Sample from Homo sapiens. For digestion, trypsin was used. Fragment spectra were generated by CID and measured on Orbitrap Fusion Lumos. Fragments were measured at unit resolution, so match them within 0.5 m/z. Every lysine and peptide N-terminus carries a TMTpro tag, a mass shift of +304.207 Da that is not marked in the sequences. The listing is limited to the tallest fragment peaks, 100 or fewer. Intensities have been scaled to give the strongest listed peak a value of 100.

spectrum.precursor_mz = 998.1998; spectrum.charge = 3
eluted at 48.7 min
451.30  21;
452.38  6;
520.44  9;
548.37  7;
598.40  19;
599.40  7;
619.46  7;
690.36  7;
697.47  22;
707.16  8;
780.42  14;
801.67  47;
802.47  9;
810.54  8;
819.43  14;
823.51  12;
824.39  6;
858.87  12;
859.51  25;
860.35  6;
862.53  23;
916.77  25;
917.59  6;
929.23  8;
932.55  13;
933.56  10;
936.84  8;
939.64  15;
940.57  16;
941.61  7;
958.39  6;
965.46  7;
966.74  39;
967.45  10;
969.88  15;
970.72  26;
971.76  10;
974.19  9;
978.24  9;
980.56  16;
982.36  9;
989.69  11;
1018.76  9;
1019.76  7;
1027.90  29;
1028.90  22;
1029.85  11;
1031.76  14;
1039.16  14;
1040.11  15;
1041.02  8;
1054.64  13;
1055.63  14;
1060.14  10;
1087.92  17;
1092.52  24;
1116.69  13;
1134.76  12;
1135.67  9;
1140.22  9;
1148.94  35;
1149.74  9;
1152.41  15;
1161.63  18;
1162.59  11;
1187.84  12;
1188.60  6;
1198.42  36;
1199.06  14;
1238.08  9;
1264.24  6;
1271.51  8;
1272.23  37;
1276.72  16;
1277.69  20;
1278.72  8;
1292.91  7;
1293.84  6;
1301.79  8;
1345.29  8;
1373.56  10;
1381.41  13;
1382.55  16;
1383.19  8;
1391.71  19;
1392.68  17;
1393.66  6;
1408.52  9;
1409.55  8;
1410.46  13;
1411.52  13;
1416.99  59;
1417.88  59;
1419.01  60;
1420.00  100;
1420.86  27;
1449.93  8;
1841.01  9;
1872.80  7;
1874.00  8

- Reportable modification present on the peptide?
  No, there is none to report.

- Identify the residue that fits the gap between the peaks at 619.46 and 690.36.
  The two peaks differ by 70.90; this matches alanine (A), residue mass 71.04.

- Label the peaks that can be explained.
  451.30: y1 +K
598.40: y2 +F
697.47: y3 +V
810.54: y4 +I
939.64: y5 +E
1054.64: y6 +D
801.67: y8++ +KD
858.87: y9++ +D
916.77: y10++ +D
974.19: y11++ +D
1087.92: y13++ +LN
1152.41: y14++ +E
1187.84: y15++ +A
520.44: b2 +SQ
619.46: b3 +V
690.36: b4 +A
819.43: b5 +E
932.55: b6 +L
1161.63: b8 +ND
1276.72: b9 +D
1391.71: b10 +D
969.88: b12++ +KD
1092.52: b14++ +DE
1148.94: b15++ +I
1198.42: b16++ +V
1271.51: b17++ +F
452.38: y1 13C
599.40: y2 13C
1162.59: b8 13C
1392.68: b10 13C

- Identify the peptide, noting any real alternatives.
  SQVAELNDDDKDDEIVFK
Confidence: near certain, 99%
Alternatives: none

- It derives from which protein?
  MKI67 FHA domain-interacting nucleolar phosphoprotein (NIFK, Q9BYG3), residues 247 to 264.